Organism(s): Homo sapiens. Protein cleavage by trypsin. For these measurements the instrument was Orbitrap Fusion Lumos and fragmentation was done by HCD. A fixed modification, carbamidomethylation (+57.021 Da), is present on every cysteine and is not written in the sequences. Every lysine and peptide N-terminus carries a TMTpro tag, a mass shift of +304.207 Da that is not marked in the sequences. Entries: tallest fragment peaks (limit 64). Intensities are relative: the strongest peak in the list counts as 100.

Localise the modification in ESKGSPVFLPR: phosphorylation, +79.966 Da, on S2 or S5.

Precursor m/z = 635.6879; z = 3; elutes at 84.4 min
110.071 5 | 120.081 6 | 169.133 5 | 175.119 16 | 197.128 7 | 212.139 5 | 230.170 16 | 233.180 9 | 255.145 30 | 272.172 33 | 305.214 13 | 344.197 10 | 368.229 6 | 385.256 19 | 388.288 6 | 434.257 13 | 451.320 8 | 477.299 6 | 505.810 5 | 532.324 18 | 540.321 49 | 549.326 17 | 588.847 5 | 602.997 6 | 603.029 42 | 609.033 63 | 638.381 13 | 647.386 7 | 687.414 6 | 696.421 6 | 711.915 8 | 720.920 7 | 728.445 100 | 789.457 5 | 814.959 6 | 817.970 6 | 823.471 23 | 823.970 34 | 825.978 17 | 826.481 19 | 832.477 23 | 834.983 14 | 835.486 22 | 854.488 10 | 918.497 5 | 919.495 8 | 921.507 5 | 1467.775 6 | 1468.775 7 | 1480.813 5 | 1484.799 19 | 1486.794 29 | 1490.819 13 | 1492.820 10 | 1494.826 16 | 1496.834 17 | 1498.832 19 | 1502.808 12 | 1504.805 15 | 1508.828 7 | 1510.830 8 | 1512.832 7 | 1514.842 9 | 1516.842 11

b3 2+ at 477.299 and b4 2+ at 505.810: consistent with S5, not with S2. Site assignment: S5 (ESKGS[+79.9663]PVFLPR).

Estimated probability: 99%
Fragment annotation: immonium F (120.081) | int. PV-CO (169.133) | y1 (175.119) | int. PV (197.128) | y2-NH3 (255.145) | y2 (272.172) | tag ion (305.214) | int. PVF (344.197) | y3-NH3 (368.229) | y3 (385.256) | b1 (434.257) | b3 2+ (477.299) | b4 2+ (505.810) | y4 (532.324) | b5-H3PO4 2+ (540.321) | b6-H3PO4 2+ (588.847) | precursor-H3PO4 3+ (603.029) | b7-H3PO4 2+ (638.381) | y10-H3PO4 2+ (687.414) | b8-H3PO4 2+ (711.915) | y6 (728.445) | y8-H3PO4 (854.488)